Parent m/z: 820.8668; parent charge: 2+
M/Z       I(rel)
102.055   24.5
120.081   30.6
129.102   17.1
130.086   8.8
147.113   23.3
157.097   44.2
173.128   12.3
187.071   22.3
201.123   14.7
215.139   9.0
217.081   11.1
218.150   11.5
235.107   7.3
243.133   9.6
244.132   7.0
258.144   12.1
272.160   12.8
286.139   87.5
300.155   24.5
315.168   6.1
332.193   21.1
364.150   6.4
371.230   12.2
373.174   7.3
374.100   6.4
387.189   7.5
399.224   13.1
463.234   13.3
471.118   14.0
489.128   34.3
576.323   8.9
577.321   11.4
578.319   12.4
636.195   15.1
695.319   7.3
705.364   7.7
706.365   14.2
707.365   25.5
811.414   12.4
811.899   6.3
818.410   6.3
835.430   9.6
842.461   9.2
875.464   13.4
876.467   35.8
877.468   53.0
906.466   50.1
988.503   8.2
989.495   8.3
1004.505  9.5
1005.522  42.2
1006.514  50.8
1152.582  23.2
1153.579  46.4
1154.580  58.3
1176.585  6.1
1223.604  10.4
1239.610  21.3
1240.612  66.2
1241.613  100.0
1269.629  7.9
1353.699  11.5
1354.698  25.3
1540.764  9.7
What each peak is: 147.113 = y1, 707.365 = y6, 835.430 = y7, 906.466 = y8, 1005.522 = y9, 374.100 = b3, 489.128 = b4, 636.195 = b5, 129.102 = y1-H2O, 130.086 = y1-NH3, 818.410 = y7-NH3, 988.503 = y9-NH3, 471.118 = b4-H2O, 364.150 = internal TDF, 102.055 = E immonium, 120.081 = F immonium
Top candidate: C(+39.99)ETDFVAQNADFIK (70%)
Observed mass: 1639.719 Da

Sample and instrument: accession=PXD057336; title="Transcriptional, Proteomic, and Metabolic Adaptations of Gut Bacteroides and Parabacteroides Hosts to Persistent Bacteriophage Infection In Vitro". Digestion was done with trypsin. Fragment spectra were generated by HCD and measured on Orbitrap Exploris 480.